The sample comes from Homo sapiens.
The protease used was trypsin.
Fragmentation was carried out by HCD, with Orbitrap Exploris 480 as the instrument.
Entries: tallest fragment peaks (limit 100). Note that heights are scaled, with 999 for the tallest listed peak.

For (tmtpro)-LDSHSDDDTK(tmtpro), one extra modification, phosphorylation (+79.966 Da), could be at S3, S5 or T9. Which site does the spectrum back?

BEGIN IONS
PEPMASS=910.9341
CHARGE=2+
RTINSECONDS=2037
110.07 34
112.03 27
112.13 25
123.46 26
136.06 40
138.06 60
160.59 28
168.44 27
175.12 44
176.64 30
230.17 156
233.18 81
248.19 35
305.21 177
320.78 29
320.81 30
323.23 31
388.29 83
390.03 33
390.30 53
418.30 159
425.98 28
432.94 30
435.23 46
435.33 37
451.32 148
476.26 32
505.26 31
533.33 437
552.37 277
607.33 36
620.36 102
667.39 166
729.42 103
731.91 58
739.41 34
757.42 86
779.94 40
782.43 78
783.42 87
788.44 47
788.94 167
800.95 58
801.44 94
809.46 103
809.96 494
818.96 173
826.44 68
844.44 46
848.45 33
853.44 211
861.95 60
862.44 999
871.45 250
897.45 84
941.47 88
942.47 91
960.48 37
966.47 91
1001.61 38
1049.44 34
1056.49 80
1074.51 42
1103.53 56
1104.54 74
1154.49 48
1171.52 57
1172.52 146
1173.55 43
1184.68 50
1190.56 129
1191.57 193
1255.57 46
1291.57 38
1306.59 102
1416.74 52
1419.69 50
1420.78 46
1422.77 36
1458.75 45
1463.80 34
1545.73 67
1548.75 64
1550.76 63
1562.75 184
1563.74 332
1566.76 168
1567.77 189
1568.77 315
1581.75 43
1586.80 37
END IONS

Placement on S5 fits b3 at 620.36 and b4 at 757.42; placement on S3 does not. Supporting ion data: y2 at 552.37, y3 at 667.39 and y5 at 897.45. Fit: S5, not T9. The peptide is (tmtpro)-LDSHS(ph)DDDTK(tmtpro), with the modification on S5.

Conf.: 99%
Assigned peaks:
m/z 110.07: immonium H
m/z 305.21: intact tag
m/z 390.30: a1
m/z 418.30: b1
m/z 451.32: y1
m/z 533.33: b2
m/z 552.37: y2
m/z 620.36: b3
m/z 667.39: y3
m/z 729.42: a4
m/z 757.42: b4
m/z 782.43: y4
m/z 826.44: b5-H3PO4
m/z 861.95: parent-H3PO4^2
m/z 897.45: y5
m/z 941.47: b6-H3PO4
m/z 942.47: b6-H3PO4+i
m/z 966.47: y6-H3PO4
m/z 1056.49: b7-H3PO4
m/z 1103.53: y7-H3PO4
m/z 1104.54: y7-H3PO4+i
m/z 1171.52: b8-H3PO4
m/z 1190.56: y8-H3PO4